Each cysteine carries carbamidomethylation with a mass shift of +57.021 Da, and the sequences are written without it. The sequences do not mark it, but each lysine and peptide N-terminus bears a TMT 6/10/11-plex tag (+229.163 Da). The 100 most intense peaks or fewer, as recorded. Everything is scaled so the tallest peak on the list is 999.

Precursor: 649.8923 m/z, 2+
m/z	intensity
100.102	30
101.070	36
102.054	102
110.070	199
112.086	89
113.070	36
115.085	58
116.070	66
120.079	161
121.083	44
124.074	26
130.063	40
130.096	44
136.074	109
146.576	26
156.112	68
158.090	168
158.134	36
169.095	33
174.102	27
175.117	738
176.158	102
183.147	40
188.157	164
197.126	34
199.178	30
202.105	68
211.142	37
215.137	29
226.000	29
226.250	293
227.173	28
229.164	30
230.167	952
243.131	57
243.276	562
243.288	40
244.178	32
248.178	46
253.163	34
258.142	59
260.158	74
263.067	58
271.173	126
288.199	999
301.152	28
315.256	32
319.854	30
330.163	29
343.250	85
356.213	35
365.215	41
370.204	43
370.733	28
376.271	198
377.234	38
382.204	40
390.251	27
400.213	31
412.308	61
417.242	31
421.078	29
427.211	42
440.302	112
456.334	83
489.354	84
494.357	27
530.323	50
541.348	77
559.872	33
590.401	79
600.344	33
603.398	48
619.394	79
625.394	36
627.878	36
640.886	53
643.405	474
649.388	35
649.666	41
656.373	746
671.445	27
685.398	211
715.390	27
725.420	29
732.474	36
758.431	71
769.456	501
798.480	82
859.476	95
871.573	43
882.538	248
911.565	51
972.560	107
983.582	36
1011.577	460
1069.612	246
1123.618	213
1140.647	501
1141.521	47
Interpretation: PLTDILELR
Conf.: 99%
Not ruled out: -
Mods: only the fixed ones; Elemental formula: C56[13C]4H104N13[15N]O17; Precursor mass error: -8.3 ppm; Intensity explained: 55%; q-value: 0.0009; Specificity: one end was not made by the enzyme; Stretches of unproven order: none
Assignments:
288.199  y2+
230.167  intact tag
656.373  b4+
175.117  y1+
769.456  b5+
643.405  y5+
1011.577  b7+
882.538  b6+
158.090  y1-NH3+
271.173  y2-NH3+
440.302  b2+
972.560  y8+
102.054  immonium E
859.476  y7+
112.086  immonium R-NH3
541.348  b3+
758.431  y6+
412.308  a2+
243.131  internal LE
640.886  precursor-H2O++
530.323  y4+
983.582  a7+
625.394  y5-H2O+
356.213  internal ILE
197.126  internal LT-H2O
400.213  y3-NH3+
417.242  y3+
199.178  internal IL-CO
330.163  internal LTD
215.137  internal LT
227.173  internal IL

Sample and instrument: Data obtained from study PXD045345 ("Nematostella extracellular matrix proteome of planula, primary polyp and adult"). Organism: Nematostella vectensis. The protein sample was treated with trypsin for digestion. Measurements were performed with Q Exactive as the instrument.